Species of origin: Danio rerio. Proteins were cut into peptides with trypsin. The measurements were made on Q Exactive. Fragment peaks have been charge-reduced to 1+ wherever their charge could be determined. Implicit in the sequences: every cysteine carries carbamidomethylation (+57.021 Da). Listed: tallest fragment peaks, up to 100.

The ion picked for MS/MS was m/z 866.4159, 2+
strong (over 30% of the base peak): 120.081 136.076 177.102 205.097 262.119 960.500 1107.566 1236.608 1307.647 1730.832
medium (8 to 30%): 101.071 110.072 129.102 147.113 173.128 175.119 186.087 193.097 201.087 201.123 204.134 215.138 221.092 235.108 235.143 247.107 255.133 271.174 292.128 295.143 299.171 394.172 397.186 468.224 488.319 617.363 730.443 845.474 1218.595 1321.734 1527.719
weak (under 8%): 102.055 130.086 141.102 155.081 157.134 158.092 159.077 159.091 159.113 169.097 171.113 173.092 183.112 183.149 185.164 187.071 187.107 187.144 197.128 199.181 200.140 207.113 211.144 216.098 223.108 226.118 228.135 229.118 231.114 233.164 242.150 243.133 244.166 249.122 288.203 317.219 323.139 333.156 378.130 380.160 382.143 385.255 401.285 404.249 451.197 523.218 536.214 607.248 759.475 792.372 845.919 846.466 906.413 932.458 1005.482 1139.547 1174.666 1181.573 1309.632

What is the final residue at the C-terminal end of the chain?
R, arginine.

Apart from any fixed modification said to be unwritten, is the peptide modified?
Nope.

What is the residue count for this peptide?
Length: 15 residues.

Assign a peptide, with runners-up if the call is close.
GFGYAEFDDIESLLR (99%)

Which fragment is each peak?
mz,ion
175.119,y_1
288.203,y_2
401.285,y_3
488.319,y_4
617.363,y_5
730.443,y_6
845.474,y_7
960.500,y_8
1107.566,y_9
1236.608,y_10
1307.647,y_11
1527.719,y_13
205.097,b_2
262.119,b_3
158.092,y_1-NH3
271.174,y_2-NH3
1218.595,y_10-H2O
607.248,b_6-H2O
177.102,a_2
173.092,int AE-CO
173.128,int SL-CO
183.112,int SL-H2O
193.097,int GY-CO
201.087,int AE
201.123,int SL
207.113,int YA-CO
215.138,int IE-CO
221.092,int GY
229.118,int DI
235.108,int YA
243.133,int IE
292.128,int GYA
378.130,int FDD
102.055,Imm-E
120.081,Imm-F
136.076,Imm-Y

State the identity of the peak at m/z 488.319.
That peak, m/z 488.319, is y_4: the last 4 residues (SLLR), charge 1+.

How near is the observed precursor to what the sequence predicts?
Computed m/z 866.4149, giving +1.2 ppm error.

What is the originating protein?
Eukaryotic translation initiation factor 4B (eif4bb, F1Q8G3), residues 138 to 152.

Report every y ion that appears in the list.
y1, y2, y3, y4, y5, y6, y7, y8, y9, y10, y11 and y13.